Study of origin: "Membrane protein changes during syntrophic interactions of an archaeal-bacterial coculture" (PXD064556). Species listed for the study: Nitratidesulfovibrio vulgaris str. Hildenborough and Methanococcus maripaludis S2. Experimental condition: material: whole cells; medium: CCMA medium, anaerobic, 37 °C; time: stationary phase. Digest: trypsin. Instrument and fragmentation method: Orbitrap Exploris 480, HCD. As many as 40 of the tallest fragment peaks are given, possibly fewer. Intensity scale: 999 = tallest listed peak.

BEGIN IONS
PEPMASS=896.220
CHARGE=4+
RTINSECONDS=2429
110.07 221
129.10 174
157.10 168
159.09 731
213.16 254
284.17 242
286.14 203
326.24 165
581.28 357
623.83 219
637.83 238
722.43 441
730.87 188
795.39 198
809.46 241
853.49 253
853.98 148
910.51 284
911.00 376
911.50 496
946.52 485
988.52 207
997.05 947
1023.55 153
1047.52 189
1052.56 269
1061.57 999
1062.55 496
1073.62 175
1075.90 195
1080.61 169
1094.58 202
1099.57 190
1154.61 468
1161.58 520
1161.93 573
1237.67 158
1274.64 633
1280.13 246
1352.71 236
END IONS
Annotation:
y2: 284.17
y6: 722.43
y7: 809.46
y8: 910.51
y10: 1080.61
y15^2: 853.49
y16^2: 911.00
y17^2: 946.52
y18^2: 997.05
y19^2: 1061.57
y20^2: 1154.61
y27^3: 1075.90
y28^3: 1099.57
b2: 157.10
b3: 286.14
b9: 1047.52
b10^2: 581.28
b11: 1274.64
b11^2: 637.83
b12^2: 730.87
b13^2: 795.39
b22^2: 1280.13
y19-H2O^2: 1052.56
a2: 129.10
int. VL: 213.16
imm. H: 110.07
imm. W: 159.09
y16^2 iso1: 911.50
Sequences that fit:
1. VGEAYERLENLWETADLNREIGLTSPEVLHK, almost certain, 99%
Formula: C158H249N43O52
Source protein: F420-dependent formate dehydrogenase 2 subunit alpha (fdhA2, F1SVN3)
Species: Methanococcus maripaludis
Order not fixed by the main ion series: V1-G2, Y5-E9, L17-I21, P26-L29, H30-K31